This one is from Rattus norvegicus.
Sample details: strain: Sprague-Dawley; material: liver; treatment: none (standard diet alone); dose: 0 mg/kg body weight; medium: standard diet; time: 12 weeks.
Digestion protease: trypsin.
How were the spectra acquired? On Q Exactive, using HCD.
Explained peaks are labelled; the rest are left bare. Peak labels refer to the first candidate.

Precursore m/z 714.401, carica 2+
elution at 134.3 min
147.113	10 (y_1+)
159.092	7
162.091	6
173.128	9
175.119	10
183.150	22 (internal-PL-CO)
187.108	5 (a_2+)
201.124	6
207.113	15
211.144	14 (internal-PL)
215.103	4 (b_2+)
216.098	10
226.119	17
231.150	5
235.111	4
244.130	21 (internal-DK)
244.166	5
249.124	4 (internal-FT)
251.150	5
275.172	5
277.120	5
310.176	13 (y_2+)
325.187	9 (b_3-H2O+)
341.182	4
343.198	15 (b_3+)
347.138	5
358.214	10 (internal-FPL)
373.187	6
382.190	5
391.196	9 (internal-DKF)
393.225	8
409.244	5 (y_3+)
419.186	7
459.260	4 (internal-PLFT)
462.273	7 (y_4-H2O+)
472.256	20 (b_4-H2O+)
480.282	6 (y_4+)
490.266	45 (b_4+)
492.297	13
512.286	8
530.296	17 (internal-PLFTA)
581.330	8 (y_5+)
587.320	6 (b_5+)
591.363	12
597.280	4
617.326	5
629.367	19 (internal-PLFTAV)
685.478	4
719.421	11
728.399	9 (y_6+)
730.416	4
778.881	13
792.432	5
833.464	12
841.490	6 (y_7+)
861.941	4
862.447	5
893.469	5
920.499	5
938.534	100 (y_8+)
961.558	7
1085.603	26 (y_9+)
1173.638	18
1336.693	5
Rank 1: VDKFPLFTAVYK (high)
Mods: none; Chemical formula: C71H106N14O17; Theoretical neutral mass: 1426.7860 Da; Share of listed intensity explained: 59%; Backbone bonds with an ion: 10 of 11; From protein: Glycerol-3-phosphate dehydrogenase [NAD(+)], cytoplasmic (Gpd1, O35077); Position in protein: 316-327; Taxon: Rattus norvegicus; Measured neutral mass: 1426.787 Da; Order taken from the database: V1-D2